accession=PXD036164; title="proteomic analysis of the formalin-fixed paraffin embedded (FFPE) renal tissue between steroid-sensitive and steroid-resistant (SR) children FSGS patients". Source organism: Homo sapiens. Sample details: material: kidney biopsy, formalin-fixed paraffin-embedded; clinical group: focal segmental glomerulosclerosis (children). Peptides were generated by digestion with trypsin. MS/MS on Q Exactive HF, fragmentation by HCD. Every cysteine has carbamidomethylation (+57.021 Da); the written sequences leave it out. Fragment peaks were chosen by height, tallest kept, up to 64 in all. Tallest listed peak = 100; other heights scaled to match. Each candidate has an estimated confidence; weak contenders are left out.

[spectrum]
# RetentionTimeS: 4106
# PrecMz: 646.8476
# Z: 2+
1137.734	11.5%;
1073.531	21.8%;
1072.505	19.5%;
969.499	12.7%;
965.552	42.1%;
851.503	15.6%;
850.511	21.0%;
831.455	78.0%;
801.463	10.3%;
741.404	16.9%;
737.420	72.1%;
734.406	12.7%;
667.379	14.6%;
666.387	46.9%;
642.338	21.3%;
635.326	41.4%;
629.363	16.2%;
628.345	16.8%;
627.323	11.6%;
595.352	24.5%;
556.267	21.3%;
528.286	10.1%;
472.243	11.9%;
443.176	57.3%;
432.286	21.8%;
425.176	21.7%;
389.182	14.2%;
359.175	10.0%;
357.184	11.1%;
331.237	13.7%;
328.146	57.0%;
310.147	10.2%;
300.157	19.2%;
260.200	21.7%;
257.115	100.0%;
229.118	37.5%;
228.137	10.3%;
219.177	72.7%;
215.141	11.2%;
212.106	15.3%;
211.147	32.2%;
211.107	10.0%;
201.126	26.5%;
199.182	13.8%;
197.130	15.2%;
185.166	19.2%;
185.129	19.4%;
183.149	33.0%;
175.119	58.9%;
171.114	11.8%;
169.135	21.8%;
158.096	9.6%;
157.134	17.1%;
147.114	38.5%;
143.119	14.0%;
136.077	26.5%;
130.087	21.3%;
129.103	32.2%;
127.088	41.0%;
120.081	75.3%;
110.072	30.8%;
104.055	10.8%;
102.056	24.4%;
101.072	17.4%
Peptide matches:
1. [Formyl]-DLADLAAYTALK (fairly confident, 85%)
Chemical formula: C58H93N13O20; Mass error: +11.3 ppm; Cleavages seen: 10 of 11; Source protein: Laminin subunit alpha-5 (LAMA5, O15230); Order not fixed by the main ion series: D1-L2
Peaks accounted for: 257.12: b2 | 737.42: y7 | 443.18: b4 | 666.39: y6 | 965.55: y9 | 147.11: y1 | 229.12: a2 | 129.10: y1-18 | 136.08: immonium Y | 595.35: y5 | 432.29: y4 | 260.20: y2 | 425.18: b4-18 | 130.09: y1-17 | 556.27: b5 | 850.51: y8 | 300.16: a3 | 331.24: y3 | 310.15: b3-18